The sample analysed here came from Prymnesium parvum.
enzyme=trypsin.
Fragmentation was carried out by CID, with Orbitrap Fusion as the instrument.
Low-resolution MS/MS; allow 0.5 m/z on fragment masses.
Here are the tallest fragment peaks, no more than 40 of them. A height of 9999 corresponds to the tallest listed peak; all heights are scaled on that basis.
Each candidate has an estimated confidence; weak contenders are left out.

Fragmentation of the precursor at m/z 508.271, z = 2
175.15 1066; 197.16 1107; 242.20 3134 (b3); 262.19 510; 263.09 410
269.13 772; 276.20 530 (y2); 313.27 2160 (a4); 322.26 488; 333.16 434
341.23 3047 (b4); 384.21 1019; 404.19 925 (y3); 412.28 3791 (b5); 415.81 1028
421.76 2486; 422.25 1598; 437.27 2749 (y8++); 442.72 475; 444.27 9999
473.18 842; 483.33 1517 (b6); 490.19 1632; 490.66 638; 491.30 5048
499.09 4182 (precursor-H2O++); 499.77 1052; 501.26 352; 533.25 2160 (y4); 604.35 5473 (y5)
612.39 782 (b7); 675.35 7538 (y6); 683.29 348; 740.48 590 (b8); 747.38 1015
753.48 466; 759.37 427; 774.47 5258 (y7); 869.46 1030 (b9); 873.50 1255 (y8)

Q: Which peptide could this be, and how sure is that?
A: AAVVAAEQEK, probability 99%

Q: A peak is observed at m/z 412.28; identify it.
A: You are looking at b5 at m/z 412.28, which corresponds to the first 5 residues (AAVVA), charge 1+.

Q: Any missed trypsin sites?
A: There are none.